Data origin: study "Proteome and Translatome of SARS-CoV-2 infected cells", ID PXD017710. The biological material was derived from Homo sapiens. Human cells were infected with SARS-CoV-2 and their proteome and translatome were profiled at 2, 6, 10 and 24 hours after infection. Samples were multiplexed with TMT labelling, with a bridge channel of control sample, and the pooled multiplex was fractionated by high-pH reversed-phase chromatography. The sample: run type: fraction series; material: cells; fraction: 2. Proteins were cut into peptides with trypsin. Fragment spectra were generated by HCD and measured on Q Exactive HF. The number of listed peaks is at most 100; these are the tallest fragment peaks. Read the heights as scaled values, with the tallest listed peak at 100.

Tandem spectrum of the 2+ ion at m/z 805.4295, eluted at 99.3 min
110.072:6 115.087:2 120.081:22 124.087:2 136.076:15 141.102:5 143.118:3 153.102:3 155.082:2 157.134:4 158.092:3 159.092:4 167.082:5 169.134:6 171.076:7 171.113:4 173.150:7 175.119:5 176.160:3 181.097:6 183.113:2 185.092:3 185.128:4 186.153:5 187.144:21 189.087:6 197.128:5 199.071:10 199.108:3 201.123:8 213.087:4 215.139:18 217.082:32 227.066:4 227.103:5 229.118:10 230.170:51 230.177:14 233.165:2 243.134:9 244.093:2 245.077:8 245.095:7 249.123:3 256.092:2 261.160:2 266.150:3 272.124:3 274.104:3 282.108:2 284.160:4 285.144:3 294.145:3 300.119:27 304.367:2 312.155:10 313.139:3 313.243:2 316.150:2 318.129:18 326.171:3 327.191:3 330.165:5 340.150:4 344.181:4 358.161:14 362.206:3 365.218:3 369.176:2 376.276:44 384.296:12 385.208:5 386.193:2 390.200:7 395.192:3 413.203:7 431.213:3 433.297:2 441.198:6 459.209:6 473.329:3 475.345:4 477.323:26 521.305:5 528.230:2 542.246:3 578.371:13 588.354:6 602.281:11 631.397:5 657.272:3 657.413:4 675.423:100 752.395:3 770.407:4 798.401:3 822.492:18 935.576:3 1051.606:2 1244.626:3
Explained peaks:
y1 376.276
y2 477.323
y3 578.371
y4 675.423
y5 822.492
y6 935.576
b2 217.082
b3 318.129
b4 431.213
y4-H2O 657.413
b2-H2O 199.071
b3-H2O 300.119
b4-H2O 413.203
b5-H2O 542.246
b6-H2O 657.272
a2 189.087
internal-PT-CO 171.113
internal-PT-H2O 181.097
internal-TL-CO 187.144
internal-TL-H2O 197.128
internal-PT 199.108
internal-DL-CO 201.123
internal-TL 215.139
internal-ED-H2O 227.066
internal-DL 229.118
internal-LF-CO 233.165
internal-LE 243.134
internal-ED 245.077
internal-LF 261.160
internal-DTL-H2O 312.155
internal-TLE-H2O 326.171
internal-DTL 330.165
internal-LED-H2O 340.150
internal-TLE 344.181
internal-LED 358.161
internal-DTLE 459.209
immonium F 120.081
intact tag 230.170
Proposed sequence: TDTLEDLFPTTK(tmt)
Probability: 99%
PTMs: a TMT 6/10/11-plex tag on K12 | Calculated mass: 1608.8450 Da | Precursor mass error: -0.3 ppm | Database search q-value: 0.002 | Order not shown by the fragments: T1-D2, E5-D6